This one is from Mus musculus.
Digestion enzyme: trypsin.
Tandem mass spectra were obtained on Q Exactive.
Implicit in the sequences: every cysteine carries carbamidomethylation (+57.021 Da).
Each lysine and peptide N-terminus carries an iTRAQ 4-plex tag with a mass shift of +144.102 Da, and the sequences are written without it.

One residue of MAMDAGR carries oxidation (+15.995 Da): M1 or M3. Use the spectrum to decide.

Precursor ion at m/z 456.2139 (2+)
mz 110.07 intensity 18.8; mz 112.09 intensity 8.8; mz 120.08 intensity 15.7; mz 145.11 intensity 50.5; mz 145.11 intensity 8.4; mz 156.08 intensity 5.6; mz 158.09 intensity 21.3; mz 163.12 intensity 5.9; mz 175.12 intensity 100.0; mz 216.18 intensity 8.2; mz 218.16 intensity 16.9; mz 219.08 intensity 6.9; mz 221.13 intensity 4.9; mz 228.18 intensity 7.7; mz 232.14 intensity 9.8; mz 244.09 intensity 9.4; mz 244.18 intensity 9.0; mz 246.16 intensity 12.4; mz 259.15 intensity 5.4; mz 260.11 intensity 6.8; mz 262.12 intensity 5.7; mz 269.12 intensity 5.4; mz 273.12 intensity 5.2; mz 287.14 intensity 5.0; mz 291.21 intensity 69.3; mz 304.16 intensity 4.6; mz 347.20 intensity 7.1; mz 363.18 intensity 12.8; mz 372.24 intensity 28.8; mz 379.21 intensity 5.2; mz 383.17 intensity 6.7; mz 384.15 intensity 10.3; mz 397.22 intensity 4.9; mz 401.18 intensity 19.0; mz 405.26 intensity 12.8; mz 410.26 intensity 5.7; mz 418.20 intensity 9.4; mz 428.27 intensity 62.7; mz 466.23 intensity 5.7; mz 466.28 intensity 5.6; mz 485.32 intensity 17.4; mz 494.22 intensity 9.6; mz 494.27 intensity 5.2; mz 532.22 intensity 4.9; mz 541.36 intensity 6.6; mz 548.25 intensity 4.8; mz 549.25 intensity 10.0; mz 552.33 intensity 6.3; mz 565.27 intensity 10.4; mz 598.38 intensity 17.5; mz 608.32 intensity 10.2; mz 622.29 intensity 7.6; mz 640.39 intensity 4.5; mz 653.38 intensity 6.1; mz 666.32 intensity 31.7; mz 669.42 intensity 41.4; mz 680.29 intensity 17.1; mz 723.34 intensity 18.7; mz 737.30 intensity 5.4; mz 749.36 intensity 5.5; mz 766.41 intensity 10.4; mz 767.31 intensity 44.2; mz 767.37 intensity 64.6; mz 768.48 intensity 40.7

The modification is on M1: M(ox)AMDAGR. For b2 at 363.18 and y5 at 549.25, M1 gives a match and placement on M3 gives none.

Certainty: good
Fragment assignments: imm. R-NH3 (112.09), tag ion (145.11), y1-NH3 (158.09), y1 (175.12), y2 (232.14), internal DAG (244.09), b2 (363.18), y4-NH3 (401.18), y4 (418.20), a3 (466.23), b3 (494.22), y5-NH3 (532.22), y5 (549.25), b5 (680.29), b6 (737.30)